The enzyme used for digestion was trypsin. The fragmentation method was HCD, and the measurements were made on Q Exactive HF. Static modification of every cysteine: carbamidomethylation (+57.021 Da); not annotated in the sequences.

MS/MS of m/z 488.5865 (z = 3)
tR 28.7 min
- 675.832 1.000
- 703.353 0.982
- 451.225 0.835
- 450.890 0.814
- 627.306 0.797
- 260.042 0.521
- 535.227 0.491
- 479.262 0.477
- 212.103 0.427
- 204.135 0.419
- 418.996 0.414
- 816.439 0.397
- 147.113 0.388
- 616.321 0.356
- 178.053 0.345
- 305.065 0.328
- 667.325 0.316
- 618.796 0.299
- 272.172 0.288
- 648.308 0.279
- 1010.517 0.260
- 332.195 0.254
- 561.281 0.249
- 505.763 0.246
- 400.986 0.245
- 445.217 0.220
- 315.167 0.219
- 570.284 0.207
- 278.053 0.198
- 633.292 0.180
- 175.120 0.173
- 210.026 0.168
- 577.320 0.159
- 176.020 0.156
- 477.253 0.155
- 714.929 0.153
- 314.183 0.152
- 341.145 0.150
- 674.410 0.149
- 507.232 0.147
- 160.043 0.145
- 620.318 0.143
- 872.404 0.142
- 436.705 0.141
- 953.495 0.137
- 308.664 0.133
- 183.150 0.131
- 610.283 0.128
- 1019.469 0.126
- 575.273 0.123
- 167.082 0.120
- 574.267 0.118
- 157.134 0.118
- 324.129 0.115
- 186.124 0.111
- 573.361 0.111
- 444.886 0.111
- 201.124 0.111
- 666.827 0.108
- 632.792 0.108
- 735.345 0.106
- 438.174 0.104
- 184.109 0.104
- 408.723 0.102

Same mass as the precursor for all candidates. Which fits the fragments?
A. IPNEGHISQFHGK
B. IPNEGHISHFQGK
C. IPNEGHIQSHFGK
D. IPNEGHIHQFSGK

IPNEGHISHFQGK (B). b and y ions matched in the spectrum: 15 for A, 17 for B, 13 for C and 13 for D.

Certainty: very strong, 99%
Peak annotations: 675.832 (y12(2+)), 703.353 (y6), 451.225 (y12(3+)+i), 450.890 (y12(3+)), 627.306 (y11(2+)), 535.227 (internal PNEGH), 479.262 (y4), 212.103 (internal PN), 204.135 (y2), 816.439 (y7), 147.113 (y1), 616.321 (y5), 667.325 (y12-NH3(2+)), 618.796 (y11-NH3(2+)), 648.308 (b6), 1010.517 (y9), 332.195 (y3), 561.281 (y10-H2O(2+)), 505.763 (y9(2+)), 315.167 (y3-NH3), 570.284 (y10(2+)), 477.253 (y8(2+)), 314.183 (y3-H2O), 341.145 (internal PNE), 620.318 (a6), 953.495 (y8), 308.664 (y5(2+)), 183.150 (a2), 324.129 (internal EGH), 186.124 (y2-H2O), 201.124 (internal IS), 666.827 (y12-H2O(2+)), 438.174 (internal NEGH), 184.109 (internal PN-CO), 408.723 (y7(2+))